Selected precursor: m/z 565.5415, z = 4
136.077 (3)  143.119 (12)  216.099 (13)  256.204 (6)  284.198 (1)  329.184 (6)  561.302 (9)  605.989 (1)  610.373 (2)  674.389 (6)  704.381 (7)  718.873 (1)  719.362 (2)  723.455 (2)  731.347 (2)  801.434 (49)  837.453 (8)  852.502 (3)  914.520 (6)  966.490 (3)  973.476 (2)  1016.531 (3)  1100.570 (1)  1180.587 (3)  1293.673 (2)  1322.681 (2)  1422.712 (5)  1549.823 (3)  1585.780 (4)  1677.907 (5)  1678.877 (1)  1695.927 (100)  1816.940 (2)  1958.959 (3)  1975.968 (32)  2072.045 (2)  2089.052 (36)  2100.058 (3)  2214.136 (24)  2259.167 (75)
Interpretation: [Carbamidomethyl]-IIC[Carbamidomethyl]HLKDDQLEYLEEKR
Posterior probability: 80%
Precursor neutral mass: 2258.137 Da
Peak labels: 561.302 [y4] | 674.389 [y5] | 837.453 [y6] | 966.490 [y7] | 1322.681 [y10] | 1678.877 [y13] | 605.989 [y14³⁺] | 1975.968 [y15] | 2089.052 [y16] | 284.198 [b2] | 1180.587 [b9] | 1293.673 [b10] | 1422.712 [b11] | 1585.780 [b12] | 329.184 [y5-NH3²⁺] | 1958.959 [y15-NH3] | 2072.045 [y16-NH3] | 143.119 [a1] | 256.204 [a2] | 2259.167 [precursor] | 136.077 [immonium Y]

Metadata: The origin of the sample is Diplonema papillatum. Recorded for this sample: strain: ATCC 50162; material: cells; medium: ocean salt medium with 1% horse serum and 0.04% yeast extract; time: late exponential phase. The proteins had been digested by trypsin. For these measurements the instrument was LTQ Orbitrap Elite. The peak lists were processed by MaxQuant, which moves fragments of known charge to their 1+ m/z.